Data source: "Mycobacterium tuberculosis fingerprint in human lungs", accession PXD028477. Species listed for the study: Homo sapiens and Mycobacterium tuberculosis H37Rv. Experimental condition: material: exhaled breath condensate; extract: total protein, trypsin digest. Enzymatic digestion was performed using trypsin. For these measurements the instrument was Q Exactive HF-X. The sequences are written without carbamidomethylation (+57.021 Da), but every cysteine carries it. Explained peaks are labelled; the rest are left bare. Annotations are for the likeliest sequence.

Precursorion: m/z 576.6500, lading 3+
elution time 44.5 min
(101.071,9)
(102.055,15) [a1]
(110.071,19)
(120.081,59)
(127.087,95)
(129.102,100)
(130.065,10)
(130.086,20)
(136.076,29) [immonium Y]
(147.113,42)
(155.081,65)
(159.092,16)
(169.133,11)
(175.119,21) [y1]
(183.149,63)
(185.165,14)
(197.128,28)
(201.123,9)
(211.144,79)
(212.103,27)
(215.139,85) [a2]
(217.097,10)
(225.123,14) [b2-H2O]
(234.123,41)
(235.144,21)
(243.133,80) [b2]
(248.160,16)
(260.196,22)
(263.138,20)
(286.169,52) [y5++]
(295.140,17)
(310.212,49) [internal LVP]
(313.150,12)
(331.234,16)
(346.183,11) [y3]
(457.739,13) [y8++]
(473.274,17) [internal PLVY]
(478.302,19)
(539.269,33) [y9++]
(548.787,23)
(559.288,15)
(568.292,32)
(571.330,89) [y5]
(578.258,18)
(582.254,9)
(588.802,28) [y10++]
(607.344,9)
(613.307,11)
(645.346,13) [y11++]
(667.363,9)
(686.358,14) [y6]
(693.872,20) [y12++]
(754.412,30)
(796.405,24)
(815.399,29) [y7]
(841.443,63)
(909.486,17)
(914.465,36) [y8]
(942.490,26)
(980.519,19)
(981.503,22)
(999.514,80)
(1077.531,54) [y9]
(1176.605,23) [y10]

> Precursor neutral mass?
Multiplying (m/z − 1.00728) by 3 gives a neutral mass of 1726.928 Da.

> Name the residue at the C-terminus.
Arginine, symbol R.

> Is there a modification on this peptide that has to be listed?
No, there is none to report.

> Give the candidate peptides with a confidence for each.
ELVPLVYVEDPKGNR
Chance of being right: 0.99

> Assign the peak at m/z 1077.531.
You are looking at y9 at m/z 1077.531, which corresponds to the last 9 residues (YVEDPKGNR), charge 1+.

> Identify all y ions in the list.
y1, y3, y5, y6, y7, y8, y9, y10, y11 and y12.

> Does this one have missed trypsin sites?
missed=1; after K12.

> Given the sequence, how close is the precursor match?
The expected m/z is 576.6491, making the error +1.6 ppm.